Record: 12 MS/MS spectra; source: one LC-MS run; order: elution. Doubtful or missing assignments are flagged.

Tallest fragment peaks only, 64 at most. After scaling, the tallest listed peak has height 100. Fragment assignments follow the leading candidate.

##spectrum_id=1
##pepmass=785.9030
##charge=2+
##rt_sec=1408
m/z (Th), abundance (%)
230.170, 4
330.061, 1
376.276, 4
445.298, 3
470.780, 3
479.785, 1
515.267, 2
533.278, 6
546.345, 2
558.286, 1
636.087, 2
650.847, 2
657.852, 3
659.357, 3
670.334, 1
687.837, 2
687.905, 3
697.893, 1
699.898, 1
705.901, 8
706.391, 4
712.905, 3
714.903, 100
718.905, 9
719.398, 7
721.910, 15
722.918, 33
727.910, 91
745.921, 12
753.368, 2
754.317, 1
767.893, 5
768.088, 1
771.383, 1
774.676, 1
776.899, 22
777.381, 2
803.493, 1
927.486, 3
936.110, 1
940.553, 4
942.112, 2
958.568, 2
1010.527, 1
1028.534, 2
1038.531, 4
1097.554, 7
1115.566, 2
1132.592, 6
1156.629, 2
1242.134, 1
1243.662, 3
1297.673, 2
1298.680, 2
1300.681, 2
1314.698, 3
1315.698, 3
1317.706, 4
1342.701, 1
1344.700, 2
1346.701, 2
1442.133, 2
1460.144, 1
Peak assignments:
mz,ion
376.276,y1 +K(tmt)
1038.531,y6
533.278,b3 +(tmt)-SSE
670.334,b4 +H
771.383,b5 +T
927.486,b6 +R
1028.534,b7 +T
445.298,y2-H3PO4
546.345,y3-H3PO4
803.493,y5-H3PO4
940.553,y6-H3PO4
470.780,y6-H3PO4²⁺
1156.629,y8-H3PO4
515.267,b3-H2O
753.368,b5-H2O
1010.527,b7-H2O
1097.554,b8-H3PO4
776.899,p-H2O²⁺
230.170,intact tag
Peptide: (tmt)-SSEHTRTS(ph)K(tmt) (very high, 98%)
Calculated monoisotopic mass: 1569.7918 Da
Error: -0.2 ppm
Matched intensity: 17%
Organism: Plasmodium falciparum
Order not fixed by the main ion series: S1-E3

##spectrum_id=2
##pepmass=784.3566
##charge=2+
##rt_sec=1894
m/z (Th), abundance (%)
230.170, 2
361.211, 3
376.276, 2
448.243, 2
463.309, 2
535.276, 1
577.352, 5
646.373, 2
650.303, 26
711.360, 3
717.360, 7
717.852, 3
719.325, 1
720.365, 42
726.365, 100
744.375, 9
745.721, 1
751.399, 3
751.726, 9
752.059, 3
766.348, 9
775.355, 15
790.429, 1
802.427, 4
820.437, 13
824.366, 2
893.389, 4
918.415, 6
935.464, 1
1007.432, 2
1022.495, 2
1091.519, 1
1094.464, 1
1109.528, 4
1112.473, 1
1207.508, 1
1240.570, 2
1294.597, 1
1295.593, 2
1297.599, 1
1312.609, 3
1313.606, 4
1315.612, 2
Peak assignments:
mz,ion
376.276,y1 +K(tmt)
463.309,y2 +S
577.352,y3 +N
918.415,y6 +SSS(ph)
1207.508,y9 +SSD
361.211,b1 +(tmt)-M
448.243,b2 +S
535.276,b3 +S
650.303,b4 +D
824.366,b6 +SS
646.373,y4-H3PO4
820.437,y6-H3PO4
935.464,y7-H3PO4
1022.495,y8-H3PO4
1109.528,y9-H3PO4
719.325,b5-H2O
893.389,b7-H3PO4
1007.432,b8-H3PO4
1094.464,b9-H3PO4
775.355,p-H2O²⁺
230.170,intact tag
Peptide: (tmt)-MSSDSSS(ph)NSK(tmt) (high, 95%)
Calculated monoisotopic mass: 1566.7002 Da
Error: -1.0 ppm
Matched intensity: 32%
Organism: Plasmodium falciparum
Order not fixed by the main ion series: none

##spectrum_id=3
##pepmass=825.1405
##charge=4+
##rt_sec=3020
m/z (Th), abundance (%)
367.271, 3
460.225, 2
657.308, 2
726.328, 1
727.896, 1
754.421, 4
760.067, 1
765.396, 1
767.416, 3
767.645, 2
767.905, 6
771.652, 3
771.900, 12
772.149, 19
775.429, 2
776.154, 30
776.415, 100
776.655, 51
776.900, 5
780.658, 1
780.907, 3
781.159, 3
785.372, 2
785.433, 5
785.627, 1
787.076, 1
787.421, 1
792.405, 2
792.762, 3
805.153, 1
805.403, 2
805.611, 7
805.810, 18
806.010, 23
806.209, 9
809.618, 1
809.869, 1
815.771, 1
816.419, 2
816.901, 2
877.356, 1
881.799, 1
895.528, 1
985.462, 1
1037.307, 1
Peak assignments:
mz,ion
367.271,y2²⁺ +K(tmt)K(tmt)
754.421,y13³⁺
792.762,y14³⁺ +D
460.225,b2 +(tmt)-DD
1037.307,b6
657.308,b4-H3PO4
Peptide: (tmt)-DDNT(ph)S(ph)DNNNNNINK(tmt)EEDK(tmt)K(tmt) (high, 90%)
Calculated monoisotopic mass: 3296.5371 Da
Error: -1.3 ppm
Matched intensity: 4%
Organism: Plasmodium falciparum
Order not fixed by the main ion series: D1-D2, N3-S5, N7-D17

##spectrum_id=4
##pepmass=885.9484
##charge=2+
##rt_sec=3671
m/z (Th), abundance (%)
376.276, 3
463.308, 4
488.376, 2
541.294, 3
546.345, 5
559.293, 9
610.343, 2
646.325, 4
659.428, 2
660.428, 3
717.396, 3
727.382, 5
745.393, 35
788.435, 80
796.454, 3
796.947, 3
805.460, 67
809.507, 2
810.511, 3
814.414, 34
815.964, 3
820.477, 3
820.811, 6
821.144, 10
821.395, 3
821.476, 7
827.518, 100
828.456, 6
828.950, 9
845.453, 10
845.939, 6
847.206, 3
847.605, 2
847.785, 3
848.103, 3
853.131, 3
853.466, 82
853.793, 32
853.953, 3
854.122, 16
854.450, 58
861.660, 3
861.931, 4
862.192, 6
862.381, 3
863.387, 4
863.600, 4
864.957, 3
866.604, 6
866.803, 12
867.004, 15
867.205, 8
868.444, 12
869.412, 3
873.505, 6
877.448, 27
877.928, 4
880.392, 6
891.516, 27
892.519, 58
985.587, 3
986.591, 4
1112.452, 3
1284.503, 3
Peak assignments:
mz,ion
376.276,y1 +K(tmt)
985.587,y7
541.294,b3-H3PO4
853.953,p-CH4SO²⁺
877.448,p-NH3²⁺
Peptide: (tmt)-QNS(ph)M(ox)PLNEVGK(tmt) (high, 90%)
Calculated monoisotopic mass: 1769.8789 Da
Error: +1.9 ppm
Matched intensity: 4%
Organism: Plasmodium falciparum
Order not fixed by the main ion series: Q1-M4, P5-G10

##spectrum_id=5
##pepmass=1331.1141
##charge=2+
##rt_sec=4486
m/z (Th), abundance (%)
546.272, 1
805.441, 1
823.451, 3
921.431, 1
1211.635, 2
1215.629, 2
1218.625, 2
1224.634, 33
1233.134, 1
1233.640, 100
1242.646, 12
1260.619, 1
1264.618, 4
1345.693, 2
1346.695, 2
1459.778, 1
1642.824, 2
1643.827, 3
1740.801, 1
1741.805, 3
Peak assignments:
mz,ion
921.431,y5
546.272,b3 +(tmt)-NSD
1345.693,b10
1740.801,b13 +LS(ph)D
823.451,y5-H3PO4
1642.824,b13-H3PO4
1346.695,b10 M+1
Peptide: (tmt)-NSDINVTTRDLS(ph)DSS(ph)YQK(tmt) (very low, 30%); alternatively (tmt)-NSDINVTTRDLS(ph)DS(ph)SYQK(tmt) (very low, 25%); alternatively another sequence or form (low, 45%)
Too few site-determining ions to place the modification firmly.

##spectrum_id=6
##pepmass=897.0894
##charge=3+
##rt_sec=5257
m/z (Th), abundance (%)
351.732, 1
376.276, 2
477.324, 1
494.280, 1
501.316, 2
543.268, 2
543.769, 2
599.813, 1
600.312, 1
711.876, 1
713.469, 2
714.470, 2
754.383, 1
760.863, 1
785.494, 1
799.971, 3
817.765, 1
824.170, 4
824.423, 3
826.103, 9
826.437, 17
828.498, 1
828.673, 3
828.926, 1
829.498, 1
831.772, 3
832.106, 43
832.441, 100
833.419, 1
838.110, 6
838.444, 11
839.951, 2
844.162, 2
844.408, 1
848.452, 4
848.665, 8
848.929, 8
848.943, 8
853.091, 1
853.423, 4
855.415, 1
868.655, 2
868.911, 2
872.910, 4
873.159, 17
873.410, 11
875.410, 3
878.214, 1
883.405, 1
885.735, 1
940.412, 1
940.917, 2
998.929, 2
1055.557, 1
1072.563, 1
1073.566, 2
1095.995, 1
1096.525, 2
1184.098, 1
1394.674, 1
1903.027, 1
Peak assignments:
mz,ion
501.316,y4
713.469,y6 +LV
828.498,y7 +D
1072.563,y9 +ED
351.732,b2²⁺ +(tmt)-K(tmt)D
543.268,b5²⁺ +TS(ph)D
599.813,b6²⁺ +I
785.494,b3-H2O
494.280,b5-H3PO4²⁺
543.769,b5²⁺ M+1
600.312,b6²⁺ M+1
1073.566,y9 M+1
Peptide: (tmt)-K(tmt)DTS(ph)DIS(ph)HDEDDLVVINR (low, 50%); alternatively (tmt)-K(tmt)DT(ph)SDIS(ph)HDEDDLVVINR (low, 40%)
Too few site-determining ions to place the modification firmly.
Organism: Plasmodium falciparum

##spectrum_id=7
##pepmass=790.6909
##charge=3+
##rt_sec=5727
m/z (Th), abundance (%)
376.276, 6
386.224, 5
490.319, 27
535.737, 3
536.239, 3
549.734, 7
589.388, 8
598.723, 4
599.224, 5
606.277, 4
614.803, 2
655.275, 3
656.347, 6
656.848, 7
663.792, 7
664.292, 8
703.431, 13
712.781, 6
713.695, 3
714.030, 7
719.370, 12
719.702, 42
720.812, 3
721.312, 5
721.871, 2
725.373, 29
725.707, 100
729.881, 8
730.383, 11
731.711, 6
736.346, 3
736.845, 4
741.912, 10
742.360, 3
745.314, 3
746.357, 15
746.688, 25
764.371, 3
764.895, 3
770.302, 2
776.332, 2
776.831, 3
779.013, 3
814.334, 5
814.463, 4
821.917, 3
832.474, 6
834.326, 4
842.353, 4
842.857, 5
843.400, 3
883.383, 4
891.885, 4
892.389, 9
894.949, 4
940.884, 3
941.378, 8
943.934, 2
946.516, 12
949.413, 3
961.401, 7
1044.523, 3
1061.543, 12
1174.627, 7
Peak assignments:
mz,ion
376.276,y1 +K(tmt)
490.319,y2 +N
589.388,y3 +V
703.431,y4 +N
832.474,y5 +E
946.516,y6 +N
1061.543,y7 +D
1174.627,y8 +L
656.347,y9²⁺ +H
729.881,y10²⁺ +F
943.934,y13²⁺ +FNS(ph)
745.314,b4
598.723,b7²⁺ +S(ph)FH
712.781,b9²⁺ +LD
834.326,b11²⁺ +NE
940.884,b13²⁺ +NV
814.463,y5-H2O
1044.523,y7-NH3
894.949,y13-H3PO4²⁺
386.224,b2-H3PO4
814.334,b5-H3PO4
961.401,b6-H3PO4
549.734,b7-H3PO4²⁺
606.277,b8-H3PO4²⁺
663.792,b9-H3PO4²⁺
720.812,b10-H3PO4²⁺
842.353,b12-H3PO4²⁺
891.885,b13-H3PO4²⁺
599.224,b7²⁺ M+1
656.848,y9²⁺ M+1
664.292,b9-H3PO4²⁺ M+1
721.312,b10-H3PO4²⁺ M+1
730.383,y10²⁺ M+1
842.857,b12-H3PO4²⁺ M+1
892.389,b13-H3PO4²⁺ M+1
Peptide: (tmt)-SS(ph)FNS(ph)FHLDNENVNK(tmt) (moderate, 65%); alternatively (tmt)-S(ph)SFNS(ph)FHLDNENVNK(tmt) (very low, 35%)
Too few site-determining ions to place the modification firmly.
Organism: Plasmodium falciparum

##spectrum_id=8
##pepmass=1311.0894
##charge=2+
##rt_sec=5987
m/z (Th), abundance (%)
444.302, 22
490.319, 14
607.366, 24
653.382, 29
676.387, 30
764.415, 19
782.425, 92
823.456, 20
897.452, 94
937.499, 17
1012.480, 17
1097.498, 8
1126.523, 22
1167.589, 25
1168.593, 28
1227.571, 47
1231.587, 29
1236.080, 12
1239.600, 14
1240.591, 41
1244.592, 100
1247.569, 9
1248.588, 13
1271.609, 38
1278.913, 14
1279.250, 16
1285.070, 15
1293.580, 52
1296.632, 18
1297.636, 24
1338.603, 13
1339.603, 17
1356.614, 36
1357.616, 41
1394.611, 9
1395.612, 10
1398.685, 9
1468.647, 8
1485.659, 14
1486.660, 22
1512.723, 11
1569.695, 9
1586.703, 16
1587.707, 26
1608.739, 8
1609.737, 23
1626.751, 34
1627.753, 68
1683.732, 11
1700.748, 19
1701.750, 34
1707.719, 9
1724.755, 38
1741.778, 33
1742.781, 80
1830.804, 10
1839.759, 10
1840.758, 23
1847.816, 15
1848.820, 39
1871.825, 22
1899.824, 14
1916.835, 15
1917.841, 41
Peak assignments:
mz,ion
490.319,y2 +NK(tmt)
653.382,y3 +Y
782.425,y4 +E
897.452,y5 +D
1012.480,y6 +D
1126.523,y7 +N
1227.571,y8 +T
1356.614,y9 +E
1485.659,y10 +E
1586.703,y11 +T
1700.748,y12 +N
1847.816,y13 +F
444.302,b2 +(tmt)-TI
607.366,b3 +Y
1394.611,b9
1839.759,b13
764.415,y4-H2O
1338.603,y9-H2O
1683.732,y12-NH3
1830.804,y13-NH3
1916.835,y14-H3PO4
676.387,b4-H3PO4
823.456,b5-H3PO4
937.499,b6-H3PO4
1167.589,b8-H3PO4
1296.632,b9-H3PO4
1626.751,b12-H3PO4
1741.778,b13-H3PO4
1168.593,b8-H3PO4 M+1
1297.636,b9-H3PO4 M+1
1339.603,y9-H2O M+1
1357.616,y9 M+1
1395.612,b9 M+1
1486.660,y10 M+1
1587.707,y11 M+1
1701.750,y12 M+1
Peptide: (tmt)-TIYS(ph)FNTEETNDDEYNK(tmt) (very high, 99%)
Calculated monoisotopic mass: 2620.1624 Da
Error: +0.7 ppm
Matched intensity: 55%
Organism: Plasmodium falciparum
Order not fixed by the main ion series: T1-I2, N16-K17

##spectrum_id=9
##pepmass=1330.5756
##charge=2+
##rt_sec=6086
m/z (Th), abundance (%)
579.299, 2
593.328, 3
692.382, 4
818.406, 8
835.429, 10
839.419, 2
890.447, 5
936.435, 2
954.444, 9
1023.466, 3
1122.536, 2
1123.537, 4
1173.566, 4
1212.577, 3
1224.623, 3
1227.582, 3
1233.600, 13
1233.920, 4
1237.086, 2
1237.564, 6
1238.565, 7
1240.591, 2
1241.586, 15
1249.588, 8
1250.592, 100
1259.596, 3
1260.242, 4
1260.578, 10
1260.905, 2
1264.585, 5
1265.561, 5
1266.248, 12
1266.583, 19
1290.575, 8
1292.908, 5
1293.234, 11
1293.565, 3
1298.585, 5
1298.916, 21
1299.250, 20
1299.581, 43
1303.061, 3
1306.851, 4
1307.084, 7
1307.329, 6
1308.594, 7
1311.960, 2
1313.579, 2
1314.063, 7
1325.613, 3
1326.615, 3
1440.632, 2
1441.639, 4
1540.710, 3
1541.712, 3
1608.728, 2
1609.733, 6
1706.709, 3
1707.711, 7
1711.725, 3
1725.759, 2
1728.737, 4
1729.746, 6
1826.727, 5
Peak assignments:
mz,ion
593.328,y3 +GC(cam)K(tmt)
835.429,y5 +QN
1325.613,y9
1440.632,y10 +D
1706.709,y12 +S(ph)V
579.299,b3 +(tmt)-DSF
692.382,b4 +L
839.419,b5 +M(ox)
954.444,b6 +D
818.406,y5-NH3
1308.594,y9-NH3
1608.728,y12-H3PO4
890.447,b6-CH4SO
936.435,b6-H2O
1023.466,b7-H3PO4
1122.536,b8-H3PO4
1237.564,b9-H3PO4
1238.565,b9-H3PO4 M+1
1326.615,y9 M+1
Peptide: (tmt)-DSFLM(ox)DS(ph)VDNNFDQNGC(cam)K(tmt) (high, 90%)
Calculated monoisotopic mass: 2659.1337 Da
Error: +1.1 ppm
Matched intensity: 17%
Organism: Plasmodium falciparum
Order not fixed by the main ion series: D1-F3, S7-V8, N10-D13, Q14-N15, G16-K18

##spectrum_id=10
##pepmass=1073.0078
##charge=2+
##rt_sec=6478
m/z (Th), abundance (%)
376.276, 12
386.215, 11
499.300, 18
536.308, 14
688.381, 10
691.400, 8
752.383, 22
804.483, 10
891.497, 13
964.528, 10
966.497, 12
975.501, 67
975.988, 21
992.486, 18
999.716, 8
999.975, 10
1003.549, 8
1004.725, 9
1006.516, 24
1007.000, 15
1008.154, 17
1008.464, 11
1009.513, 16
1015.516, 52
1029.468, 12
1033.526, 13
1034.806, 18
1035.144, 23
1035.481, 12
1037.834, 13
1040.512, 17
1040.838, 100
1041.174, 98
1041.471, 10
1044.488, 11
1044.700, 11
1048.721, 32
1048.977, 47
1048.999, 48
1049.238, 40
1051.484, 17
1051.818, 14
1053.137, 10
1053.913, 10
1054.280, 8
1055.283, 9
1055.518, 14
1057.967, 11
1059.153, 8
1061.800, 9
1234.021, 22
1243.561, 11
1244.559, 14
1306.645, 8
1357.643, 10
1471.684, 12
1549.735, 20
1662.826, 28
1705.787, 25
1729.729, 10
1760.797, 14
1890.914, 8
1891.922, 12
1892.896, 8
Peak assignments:
mz,ion
386.215,y3 +PNR
499.300,y4 +L
691.400,b4
804.483,b5 +L
1243.561,y11-H3PO4
1244.559,y11-H3PO4 M+1
Peptide: (tmt)-ISFNLS(ph)ESESNELPNR (low, 60%); alternatively (tmt)-ISFNLSES(ph)ESNELPNR (very low, 20%); alternatively (tmt)-ISFNLSESES(ph)NELPNR (very low, 10%)
Too few site-determining ions to place the modification firmly.
Organism: Plasmodium falciparum

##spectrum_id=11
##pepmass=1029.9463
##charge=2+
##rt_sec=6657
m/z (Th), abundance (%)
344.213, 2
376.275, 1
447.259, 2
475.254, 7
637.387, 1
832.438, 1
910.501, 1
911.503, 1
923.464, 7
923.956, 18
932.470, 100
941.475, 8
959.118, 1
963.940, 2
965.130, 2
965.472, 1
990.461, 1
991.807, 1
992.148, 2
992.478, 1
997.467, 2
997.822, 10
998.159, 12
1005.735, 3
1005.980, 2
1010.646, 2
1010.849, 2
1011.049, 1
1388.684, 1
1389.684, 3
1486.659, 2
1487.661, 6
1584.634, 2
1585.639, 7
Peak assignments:
mz,ion
376.275,y1 +K(tmt)
637.387,y3 +FN
910.501,y5 +C(cam)L
1584.634,y10
344.213,b1 +(tmt)-N
475.254,b2 +M
1486.659,y10-H3PO4
1585.639,b11-H3PO4
447.259,a2
911.503,y5 M+1
Peptide: (tmt)-NMPS(ph)NES(ph)C(cam)LFNK(tmt) (high, 90%)
Calculated monoisotopic mass: 2057.8759 Da
Error: +1.1 ppm
Matched intensity: 12%
Organism: Plasmodium falciparum
Order not fixed by the main ion series: P3-S7, C8-L9, F10-N11

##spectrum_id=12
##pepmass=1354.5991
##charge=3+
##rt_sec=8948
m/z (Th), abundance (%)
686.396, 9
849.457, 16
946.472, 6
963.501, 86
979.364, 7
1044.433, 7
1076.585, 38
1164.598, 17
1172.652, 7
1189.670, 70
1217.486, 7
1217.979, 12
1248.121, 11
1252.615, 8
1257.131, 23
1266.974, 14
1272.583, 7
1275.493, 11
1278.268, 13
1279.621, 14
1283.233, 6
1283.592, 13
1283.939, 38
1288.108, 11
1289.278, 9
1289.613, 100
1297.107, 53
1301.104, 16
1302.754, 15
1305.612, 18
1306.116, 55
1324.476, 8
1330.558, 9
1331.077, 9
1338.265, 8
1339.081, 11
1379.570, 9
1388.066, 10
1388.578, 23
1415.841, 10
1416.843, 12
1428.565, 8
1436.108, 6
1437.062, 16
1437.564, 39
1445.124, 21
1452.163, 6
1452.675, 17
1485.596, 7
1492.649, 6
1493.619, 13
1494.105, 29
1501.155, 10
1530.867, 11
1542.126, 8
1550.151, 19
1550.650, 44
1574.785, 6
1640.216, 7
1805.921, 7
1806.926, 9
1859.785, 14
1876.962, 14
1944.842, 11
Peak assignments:
mz,ion
686.396,y6
849.457,y7 +Y
963.501,y8 +N
1076.585,y9 +I
1189.670,y10 +L
1302.754,y11 +I
1415.841,y12 +L
1530.867,y13 +D
1805.921,y15 +C(cam)D
1876.962,y16 +A
1164.598,b8
1279.621,b9 +D
979.364,b14²⁺
1437.062,b22²⁺
1493.619,b23²⁺ +L
1550.151,b24²⁺ +I
946.472,y8-NH3
1172.652,y10-NH3
1044.433,b16-H3PO4²⁺
1217.486,b19-H3PO4²⁺
1388.066,b22-H3PO4²⁺
1501.155,b24-H3PO4²⁺
1217.979,b19-H3PO4²⁺ M+1
1388.578,b22-H3PO4²⁺ M+1
1416.843,y12 M+1
1437.564,b22²⁺ M+1
1550.650,b24²⁺ M+1
1806.926,y15 M+1
Peptide: (tmt)-DIHNNNNIDS(ph)S(ph)DNDVEAC(cam)DDLILINYNINGLR (high, 90%)
Calculated monoisotopic mass: 4060.7714 Da
Error: +1.0 ppm
Matched intensity: 47%
Organism: Plasmodium falciparum
Order not fixed by the main ion series: D1-I8, S10-D14, V15-E16, C18-D19, N27-R32

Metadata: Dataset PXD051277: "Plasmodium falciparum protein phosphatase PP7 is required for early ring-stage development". Sample origin: Plasmodium falciparum 3D7. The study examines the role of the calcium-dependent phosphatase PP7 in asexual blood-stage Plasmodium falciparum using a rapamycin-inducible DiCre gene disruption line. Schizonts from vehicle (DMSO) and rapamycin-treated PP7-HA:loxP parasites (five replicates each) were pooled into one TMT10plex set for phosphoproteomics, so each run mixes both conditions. Conditions of this sample: strain: 3D7 DiCre PP7-HA:loxP; material: schizonts (saponin-lysed parasite pellet); medium: RPMI 1640 with Albumax II in human erythrocytes; extract: SMOAC phosphopeptide enrichment, basic reversed-phase fractionation; tmt channels: vehicle (DMSO) vs rapamycin-induced PP7 disruption, 5 each; fraction: fraction 4. Protease for the digest: trypsin. For these measurements the instrument was Orbitrap Eclipse and fragmentation was done by CID.